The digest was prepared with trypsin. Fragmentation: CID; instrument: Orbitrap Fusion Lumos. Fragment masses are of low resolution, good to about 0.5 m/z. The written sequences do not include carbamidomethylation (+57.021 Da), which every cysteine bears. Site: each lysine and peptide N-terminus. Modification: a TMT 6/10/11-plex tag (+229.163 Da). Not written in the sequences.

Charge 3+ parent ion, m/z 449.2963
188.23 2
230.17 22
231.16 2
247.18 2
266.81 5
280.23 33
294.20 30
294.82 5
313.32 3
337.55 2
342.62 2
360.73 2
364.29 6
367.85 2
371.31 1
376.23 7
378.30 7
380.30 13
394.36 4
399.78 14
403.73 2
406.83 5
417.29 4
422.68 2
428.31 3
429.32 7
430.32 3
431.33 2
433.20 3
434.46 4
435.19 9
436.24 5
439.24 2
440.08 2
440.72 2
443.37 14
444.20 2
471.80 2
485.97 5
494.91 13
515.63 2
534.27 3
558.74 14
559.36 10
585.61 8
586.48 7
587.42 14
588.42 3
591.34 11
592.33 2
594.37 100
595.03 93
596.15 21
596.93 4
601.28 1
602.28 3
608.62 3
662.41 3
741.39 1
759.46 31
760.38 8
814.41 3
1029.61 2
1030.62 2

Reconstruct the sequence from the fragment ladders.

Precursor at m/z 449.2963 and 3+, hence neutral mass 1344.867 Da.

Start at 19.018 (water plus a proton) and follow the y series from the C-terminus:
y1 376.23: +357.21 = K(+229.16)
y3 534.27: +158.04 = possibly A + S, or G + T (order not shown)
y4 591.34: +57.07 = G
y5 662.41: +71.07 = A
y6 759.46: +97.05 = P
Final y -> MH+: 586.41 = K(+229.16) with the terminal +229.16

Partial sequence: KPAG<gap 158.04>K.

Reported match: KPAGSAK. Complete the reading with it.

- SA: calculated 158.069, observed 158.04
Its calculated mass is 1344.870 Da, and the precursor gives 1344.867.

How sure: 98%
Peak labels:
759.46	y6
294.20	b1++
443.37	p-H2O+++
587.42	b1
380.30	y6++
591.34	y4
559.36	a1
760.38	y6 M+1
429.32	y2-H2O
376.23	y1
378.30	b3++
406.83	b4++
485.97	b6++
534.27	y3
662.41	y5
588.42	b1 M+1
592.33	y4 M+1